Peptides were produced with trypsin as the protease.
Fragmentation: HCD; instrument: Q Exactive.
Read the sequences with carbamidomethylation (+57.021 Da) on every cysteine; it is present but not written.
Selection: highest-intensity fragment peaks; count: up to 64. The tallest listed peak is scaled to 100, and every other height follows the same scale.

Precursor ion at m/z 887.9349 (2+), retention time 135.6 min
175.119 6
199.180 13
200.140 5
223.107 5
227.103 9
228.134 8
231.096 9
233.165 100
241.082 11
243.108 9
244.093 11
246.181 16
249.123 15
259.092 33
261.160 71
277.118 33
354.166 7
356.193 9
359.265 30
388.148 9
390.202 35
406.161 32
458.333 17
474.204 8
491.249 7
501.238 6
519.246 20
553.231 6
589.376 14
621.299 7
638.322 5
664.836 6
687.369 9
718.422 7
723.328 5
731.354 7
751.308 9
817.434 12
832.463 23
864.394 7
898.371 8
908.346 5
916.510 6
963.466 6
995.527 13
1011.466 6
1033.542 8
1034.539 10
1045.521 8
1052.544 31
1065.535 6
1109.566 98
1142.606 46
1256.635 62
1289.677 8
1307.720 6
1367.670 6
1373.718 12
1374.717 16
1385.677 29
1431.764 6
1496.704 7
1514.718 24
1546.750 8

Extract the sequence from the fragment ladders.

Charge 2+ and m/z 887.9349 put the neutral mass of the precursor at 1773.855 Da.

y ions read from the C-terminal end; the starting point is water plus a proton (19.018):
y2 246.181: +227.163 = a gap (could be K + V, in either order)
y3 359.265: +113.084 = L/I
y4 458.333: +99.068 = V
y5 589.376: +131.043 = M
y6 718.422: +129.046 = E
y7 832.463: +114.041 = N
y8 995.527: +163.064 = Y
y9 1052.544: +57.017 = G
y10 1109.566: +57.022 = G
y11 1256.635: +147.069 = F
y12 1385.677: +129.042 = E
y13 1514.718: +129.041 = E
End of the y ladder to MH+: 260.14 = a gap (could be F + L/I, in either order)

b series | from N-terminus | start H+ (1.007):
b2 261.160: +260.153 = a gap (could be F + L/I, in either order)
b3 390.202: +129.042 = E
b4 519.246: +129.044 = E
b6 723.328: +204.082 = a gap (could be F + G, in either order)

These singly charged ions give only part of the sequence: {260.153}EEFGGYNEMVL{227.163}. Read L as L or I.

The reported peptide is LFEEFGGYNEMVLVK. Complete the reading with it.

LF weighs 260.152, for the gap of 260.153.
VK weighs 227.163, for the gap of 227.163.
Whole peptide: calculated 1773.865 Da, measured 1773.855.

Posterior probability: 0.90
Peak identities:
231.10  EE-CO internal
233.17  a2
241.08  EE-H2O internal
244.09  NE internal
246.18  y2
249.12  FE-CO internal
259.09  EE internal
261.16  b2
277.12  FE internal
359.27  y3
388.15  FEE-H2O internal
390.20  b3
406.16  FEE internal
458.33  y4
474.20  NEMV internal
491.25  a4
501.24  b4-H2O
519.25  b4
553.23  FEEF internal
589.38  y5
718.42  y6
723.33  b6
832.46  y7
995.53  y8
1034.54  y9-H2O
1052.54  y9
1109.57  y10
1256.64  y11
1367.67  y12-H2O
1385.68  y12
1496.70  y13-H2O
1514.72  y13